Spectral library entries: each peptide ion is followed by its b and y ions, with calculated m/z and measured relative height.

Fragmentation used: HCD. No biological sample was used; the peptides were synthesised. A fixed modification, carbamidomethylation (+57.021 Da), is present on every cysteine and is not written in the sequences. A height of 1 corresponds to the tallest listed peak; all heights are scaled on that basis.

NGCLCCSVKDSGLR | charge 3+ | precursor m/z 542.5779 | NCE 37
172.07, 0.44 = b2 / 175.12, 0.44 = y1 / 288.20, 0.04 = y2 / 332.10, 0.21 = b3 / 338.19, 0.13 = y6++ / 345.22, 0.10 = y3 /
387.73, 0.03 = y7++ / 431.24, 0.11 = y8++ / 432.26, 1.00 = y4 / 511.26, 0.47 = y9++ / 547.28, 0.67 = y5 / 591.27, 0.99 = y10++ /
647.82, 0.55 = y11++ / 675.38, 0.70 = y6 / 727.83, 0.10 = y12++ / 756.34, 0.09 = y13++ / 774.45, 0.27 = y7 / 861.48, 0.55 = y8 /
1021.51, 0.50 = y9 / 1181.54, 0.24 = y10 / 1294.62, 0.04 = y11

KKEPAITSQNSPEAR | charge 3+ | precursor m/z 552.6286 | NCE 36
129.10, 0.21 = b2++ / 175.12, 0.18 = y1 / 236.63, 0.23 = y4++ / 246.16, 0.57 = y2 / 257.20, 0.09 = b2 / 277.67, 0.04 = b5++ /
334.21, 0.03 = b6++ / 375.20, 0.11 = y3 / 384.73, 0.07 = b7++ / 386.24, 0.13 = b3 / 428.25, 0.05 = b8++ / 472.25, 0.88 = y4 /
492.28, 0.03 = b9++ / 554.33, 0.16 = b5 / 559.28, 0.58 = y5 / 667.41, 0.24 = b6 / 673.33, 1.00 = y6 / 768.46, 0.07 = b7 /
801.38, 0.28 = y7 / 855.49, 0.03 = b8 / 888.42, 0.39 = y8 / 983.55, 0.05 = b9 / 989.46, 0.20 = y9

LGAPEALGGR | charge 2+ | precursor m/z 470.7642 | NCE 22
171.11, 0.14 = b2 / 242.15, 0.14 = b3 / 289.16, 0.04 = y3 / 350.19, 1.00 = y7++ / 385.71, 0.20 = y8++ / 402.25, 0.03 = y4 /
473.28, 0.04 = y5 / 602.33, 0.02 = y6 / 699.38, 0.16 = y7 / 770.42, 0.01 = y8 / 827.44, 0.05 = y9

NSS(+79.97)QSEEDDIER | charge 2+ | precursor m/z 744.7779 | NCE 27
175.12, 0.10 = y1 / 202.08, 0.02 = b2 / 304.16, 0.12 = y2 / 369.08, 0.02 = b3 / 417.25, 0.10 = y3 / 497.14, 0.07 = b4 /
532.27, 0.11 = y4 / 560.74, 0.03 = y9++ / 584.17, 0.02 = b5 / 647.30, 0.21 = y5 / 776.34, 0.39 = y6 / 905.38, 0.32 = y7 /
992.42, 1.00 = y8 / 1120.48, 0.27 = y9

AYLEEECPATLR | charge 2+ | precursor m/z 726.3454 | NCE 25
175.12, 0.09 = y1 / 235.11, 0.81 = b2 / 288.20, 0.11 = y2 / 348.19, 0.37 = b3 / 359.19, 0.02 = y6++ / 389.25, 0.11 = y3 /
460.29, 0.04 = y4 / 477.23, 0.19 = b4 / 488.23, 0.05 = y8++ / 552.75, 0.04 = y9++ / 557.34, 0.74 = y5 / 606.28, 0.11 = b5 /
609.30, 0.47 = y10++ / 690.83, 0.08 = y11++ / 717.37, 0.68 = y6 / 735.32, 0.11 = b6 / 846.41, 0.69 = y7 / 895.35, 0.10 = b7 /
975.46, 0.96 = y8 / 1063.44, 0.03 = b9 / 1104.50, 1.00 = y9 / 1164.49, 0.02 = b10 / 1217.58, 0.45 = y10

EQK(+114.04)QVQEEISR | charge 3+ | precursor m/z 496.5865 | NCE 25
175.12, 0.06 = y1 / 188.12, 0.01 = y3++ / 258.11, 0.13 = b2 / 262.15, 0.30 = y2 / 314.66, 0.04 = b4++ / 317.16, 0.03 = y5++ /
364.19, 0.09 = b5++ / 375.24, 0.37 = y3 / 381.19, 0.18 = y6++ / 428.22, 0.07 = b6++ / 430.73, 0.12 = y7++ / 492.74, 0.02 = b7++ /
494.76, 0.02 = y8++ / 500.25, 0.06 = b3 / 504.28, 0.51 = y4 / 615.83, 0.25 = y9++ / 628.30, 0.05 = b4 / 633.32, 1.00 = y5 /
679.85, 0.01 = y10++ / 727.37, 0.06 = b5 / 761.38, 0.37 = y6 / 860.45, 0.07 = y7

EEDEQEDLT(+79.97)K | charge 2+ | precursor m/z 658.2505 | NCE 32
147.11, 0.41 = y1 / 259.09, 0.52 = b2 / 328.13, 0.29 = y2 / 374.12, 0.14 = b3 / 441.21, 0.23 = y3 / 556.24, 0.76 = y4 /
685.28, 0.73 = y5 / 813.34, 0.22 = y6 / 1057.41, 1.00 = y8

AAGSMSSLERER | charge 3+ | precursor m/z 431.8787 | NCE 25
143.08, 0.10 = b2 / 175.12, 0.01 = y1 / 395.21, 0.03 = y6++ / 438.73, 0.05 = y7++ / 504.25, 0.08 = y8++ / 547.77, 0.09 = y9++ /
576.28, 1.00 = y10++ / 611.80, 0.25 = y11++

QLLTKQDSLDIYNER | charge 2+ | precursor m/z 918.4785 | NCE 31
175.12, 0.17 = y1 / 242.15, 0.43 = b2 / 304.16, 0.04 = y2 / 355.23, 0.27 = b3 / 418.20, 0.09 = y3 / 456.28, 0.08 = b4 /
581.27, 0.23 = y4 / 690.84, 0.24 = y11++ / 694.35, 0.66 = y5 / 712.44, 0.05 = b6 / 741.37, 0.25 = y12++ / 797.91, 0.14 = y13++ /
809.38, 0.21 = y6 / 827.46, 0.03 = b7 / 854.45, 0.13 = y14++ / 922.46, 0.15 = y7 / 1009.49, 0.58 = y8 / 1124.52, 0.78 = y9 /
1142.61, 0.05 = b10 / 1252.58, 1.00 = y10 / 1380.68, 0.50 = y11 / 1481.72, 0.56 = y12 / 1594.81, 0.19 = y13

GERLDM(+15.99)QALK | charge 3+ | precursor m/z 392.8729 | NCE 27
147.11, 0.90 = y1 / 172.09, 0.10 = b3++ / 187.07, 0.17 = b2 / 230.15, 0.01 = y4++ / 260.20, 0.51 = y2 / 286.15, 0.33 = b5++ /
303.67, 0.07 = y5++ / 331.23, 0.61 = y3 / 343.17, 0.47 = b3 / 359.66, 0.19 = b6++ / 423.69, 0.10 = b7++ / 456.26, 0.19 = b4 /
459.21, 0.07 = b8++ / 459.29, 0.34 = y4 / 495.77, 0.47 = y8++ / 560.29, 0.14 = y9++ / 571.28, 1.00 = b5 / 606.33, 0.17 = y5 /
718.32, 0.21 = b6 / 721.35, 0.09 = y6 / 846.38, 0.07 = b7 / 917.41, 0.07 = b8

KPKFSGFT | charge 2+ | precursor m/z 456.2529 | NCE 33
120.07, 1.00 = y1 / 226.15, 0.34 = b2 / 267.13, 0.17 = y2 / 396.72, 0.09 = b7++ / 588.35, 0.08 = b5 / 645.37, 0.37 = b6 /
686.35, 0.14 = y6 / 783.40, 0.50 = y7 / 792.44, 0.56 = b7

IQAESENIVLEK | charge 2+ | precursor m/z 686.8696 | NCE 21
147.11, 0.05 = y1 / 242.15, 1.00 = b2 / 276.16, 0.07 = y2 / 313.19, 0.22 = b3 / 389.24, 0.13 = y3 / 442.23, 0.11 = b4 /
488.31, 0.08 = y4 / 529.26, 0.02 = b5 / 566.30, 0.01 = y10++ / 601.39, 0.02 = y5 / 630.33, 0.21 = y11++ / 658.30, 0.02 = b6 /
715.43, 0.04 = y6 / 844.48, 0.04 = y7 / 885.43, 0.03 = b8 / 931.51, 0.16 = y8 / 984.50, 0.04 = b9 / 1060.55, 0.16 = y9 /
1097.58, 0.02 = b10 / 1131.59, 0.83 = y10 / 1226.63, 0.01 = b11 / 1259.65, 0.01 = y11

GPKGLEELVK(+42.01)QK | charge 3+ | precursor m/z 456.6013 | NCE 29
147.11, 0.17 = y1 / 155.08, 0.03 = b2 / 272.68, 0.15 = y4++ / 275.17, 0.20 = y2 / 283.18, 0.08 = b3 / 329.22, 0.03 = y5++ /
356.19, 0.08 = b7++ / 445.28, 0.99 = y3 / 453.28, 0.25 = b5 / 544.35, 1.00 = y4 / 582.32, 0.41 = b6 / 657.43, 0.33 = y5 /
711.37, 0.73 = b7 / 786.47, 0.10 = y6 / 824.45, 0.32 = b8 / 923.52, 0.04 = b9

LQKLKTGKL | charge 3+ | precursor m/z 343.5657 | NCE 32
132.10, 0.53 = y1 / 242.15, 0.24 = b2 / 260.20, 0.43 = y2 / 273.68, 0.04 = y5++ / 317.22, 0.50 = y3 / 330.23, 0.02 = y6++ /
370.24, 0.28 = b3 / 394.27, 0.14 = y7++ / 418.27, 0.87 = y4 / 449.30, 0.69 = b8++ / 458.30, 0.05 = y8++ / 483.33, 0.13 = b4 /
546.36, 1.00 = y5 / 659.45, 0.65 = y6 / 787.54, 0.08 = y7